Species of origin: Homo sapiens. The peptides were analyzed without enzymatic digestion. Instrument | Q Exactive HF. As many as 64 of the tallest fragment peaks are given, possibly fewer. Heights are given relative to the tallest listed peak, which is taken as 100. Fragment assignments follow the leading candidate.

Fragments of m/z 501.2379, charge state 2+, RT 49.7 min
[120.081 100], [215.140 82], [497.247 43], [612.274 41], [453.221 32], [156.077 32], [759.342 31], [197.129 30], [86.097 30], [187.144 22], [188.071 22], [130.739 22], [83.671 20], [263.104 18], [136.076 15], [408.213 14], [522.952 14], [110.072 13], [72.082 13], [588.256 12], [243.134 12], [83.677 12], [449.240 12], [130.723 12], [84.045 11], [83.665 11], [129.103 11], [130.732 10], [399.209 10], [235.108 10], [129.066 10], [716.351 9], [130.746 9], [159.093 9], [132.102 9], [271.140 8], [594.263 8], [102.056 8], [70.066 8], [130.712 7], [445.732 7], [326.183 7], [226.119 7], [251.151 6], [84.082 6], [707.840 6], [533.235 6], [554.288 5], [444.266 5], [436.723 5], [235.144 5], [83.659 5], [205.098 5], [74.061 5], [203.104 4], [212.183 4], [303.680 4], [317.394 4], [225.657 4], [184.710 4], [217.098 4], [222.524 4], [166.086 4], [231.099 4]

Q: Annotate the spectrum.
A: 156.08 [y1] | 326.18 [y3] | 497.25 [y5] | 612.27 [y6] | 759.34 [y7] | 243.13 [b2] | 594.26 [y6-H2O] | 102.06 [a1] | 215.14 [a2] | 235.11 [internal FD-CO] | 263.10 [internal FD] | 271.14 [internal GNV] | 72.08 [imm V] | 84.05 [imm E-H2O] | 86.10 [imm L/I] | 110.07 [imm H] | 120.08 [imm F]

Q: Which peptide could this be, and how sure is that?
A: EIFDGNVAH
Posterior probability: 0.99
Also possible: n/a